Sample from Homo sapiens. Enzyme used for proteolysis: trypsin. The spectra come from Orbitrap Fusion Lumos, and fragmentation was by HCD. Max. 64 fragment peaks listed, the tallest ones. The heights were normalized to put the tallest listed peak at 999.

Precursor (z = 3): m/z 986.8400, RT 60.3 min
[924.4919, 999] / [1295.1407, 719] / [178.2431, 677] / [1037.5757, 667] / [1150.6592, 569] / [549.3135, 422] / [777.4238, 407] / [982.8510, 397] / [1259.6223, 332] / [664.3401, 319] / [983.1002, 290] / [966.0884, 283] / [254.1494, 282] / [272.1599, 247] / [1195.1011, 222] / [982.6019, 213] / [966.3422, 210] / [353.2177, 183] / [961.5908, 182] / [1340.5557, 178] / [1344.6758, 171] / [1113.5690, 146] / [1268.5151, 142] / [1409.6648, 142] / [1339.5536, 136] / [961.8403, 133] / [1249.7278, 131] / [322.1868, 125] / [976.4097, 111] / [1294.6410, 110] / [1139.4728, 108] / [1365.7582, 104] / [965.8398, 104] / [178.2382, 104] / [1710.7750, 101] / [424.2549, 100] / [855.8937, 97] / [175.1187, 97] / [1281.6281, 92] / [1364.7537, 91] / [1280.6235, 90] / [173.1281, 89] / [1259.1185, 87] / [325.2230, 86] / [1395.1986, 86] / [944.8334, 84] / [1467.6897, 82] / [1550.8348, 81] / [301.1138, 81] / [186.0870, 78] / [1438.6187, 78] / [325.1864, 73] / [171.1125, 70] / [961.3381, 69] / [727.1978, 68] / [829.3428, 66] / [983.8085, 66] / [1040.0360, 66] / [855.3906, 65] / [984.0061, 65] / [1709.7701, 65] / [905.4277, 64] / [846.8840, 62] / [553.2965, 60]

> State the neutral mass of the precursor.
2957.498 Da, calculated as (m/z − 1.00728) × 3.

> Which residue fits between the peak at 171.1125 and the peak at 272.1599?
With a residue mass of 101.0477, threonine (T) matches the gap of 101.0474.

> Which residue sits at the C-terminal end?
Arginine, symbol R.

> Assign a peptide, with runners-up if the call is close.
  GLTVAEYFRDQEGQDVLLFIDNIFR [confident]

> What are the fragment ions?
y1 = 175.1187 | y2 = 322.1868 | y4 = 549.3135 | y5 = 664.3401 | y6 = 777.4238 | y7 = 924.4919 | y8 = 1037.5757 | y9 = 1150.6592 | y10 = 1249.7278 | y11 = 1364.7537 | y20 2+ = 1259.1185 | y21 2+ = 1294.6410 | b2 = 171.1125 | b3 = 272.1599 | b11 = 1280.6235 | b12 = 1409.6648 | b15 = 1709.7701 | b15 2+ = 855.3906 | b3-H2O = 254.1494 | b4-H2O = 353.2177 | b5-H2O = 424.2549 | b6-H2O = 553.2965 | b15-NH3 2+ = 846.8840 | GQ internal = 186.0870 | GQD internal = 301.1138 | b15 2+ iso1 = 855.8937 | b11 iso1 = 1281.6281 | y11 iso1 = 1365.7582 | b15 iso1 = 1710.7750

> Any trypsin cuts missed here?
Yes; the enzyme missed 1, after R9.

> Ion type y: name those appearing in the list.
y1, y2, y4, y5, y6, y7, y8, y9, y10, y11, y20 and y21.

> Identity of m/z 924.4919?
What appears at m/z 924.4919 is y7, namely the last 7 residues (FIDNIFR), charge 1+.

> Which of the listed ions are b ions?
b2, b3, b11, b12 and b15.